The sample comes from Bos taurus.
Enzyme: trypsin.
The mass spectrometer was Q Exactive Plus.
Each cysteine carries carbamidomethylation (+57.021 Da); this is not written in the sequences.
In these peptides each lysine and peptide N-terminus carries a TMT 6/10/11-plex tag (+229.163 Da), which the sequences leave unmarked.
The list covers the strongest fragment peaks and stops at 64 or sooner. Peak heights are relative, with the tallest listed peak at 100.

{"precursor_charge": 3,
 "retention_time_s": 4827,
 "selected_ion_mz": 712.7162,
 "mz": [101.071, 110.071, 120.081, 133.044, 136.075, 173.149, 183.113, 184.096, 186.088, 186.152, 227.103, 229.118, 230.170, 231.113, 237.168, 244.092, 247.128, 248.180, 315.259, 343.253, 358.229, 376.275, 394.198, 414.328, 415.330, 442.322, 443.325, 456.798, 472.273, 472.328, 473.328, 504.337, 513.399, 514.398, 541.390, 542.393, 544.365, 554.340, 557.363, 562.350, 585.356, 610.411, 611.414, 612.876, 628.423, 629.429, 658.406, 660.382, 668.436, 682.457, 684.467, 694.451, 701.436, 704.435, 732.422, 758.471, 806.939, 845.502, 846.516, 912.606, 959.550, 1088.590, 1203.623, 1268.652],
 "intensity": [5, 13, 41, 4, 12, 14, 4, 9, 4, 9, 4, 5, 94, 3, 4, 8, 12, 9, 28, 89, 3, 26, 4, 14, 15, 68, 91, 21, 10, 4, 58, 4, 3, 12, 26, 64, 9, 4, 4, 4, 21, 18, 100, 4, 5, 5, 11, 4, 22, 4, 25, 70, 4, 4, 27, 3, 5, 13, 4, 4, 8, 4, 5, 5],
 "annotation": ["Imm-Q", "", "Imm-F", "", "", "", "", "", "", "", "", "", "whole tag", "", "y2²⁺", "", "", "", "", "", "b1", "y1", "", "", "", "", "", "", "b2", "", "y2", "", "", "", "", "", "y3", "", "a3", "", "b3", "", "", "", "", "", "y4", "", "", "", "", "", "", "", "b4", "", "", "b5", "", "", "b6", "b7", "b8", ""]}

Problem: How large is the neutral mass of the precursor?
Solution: Mass (neutral) 2135.127 Da, computed as (m/z − 1.00728) × 3.

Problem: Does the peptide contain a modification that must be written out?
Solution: No modifications to list.

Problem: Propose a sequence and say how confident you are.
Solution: QNLFLNEDQFNAPK
Conf.: 0.90

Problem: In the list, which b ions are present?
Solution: b1, b2, b3, b4, b5, b6, b7 and b8.

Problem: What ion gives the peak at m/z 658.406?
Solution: Identity of m/z 658.406: y4 - the last 4 residues (NAPK), charge 1+.

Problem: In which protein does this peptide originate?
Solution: Pantetheinase (VNN1, Q58CQ9), residues 180 to 193.

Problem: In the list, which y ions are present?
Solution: y1, y2, y3 and y4.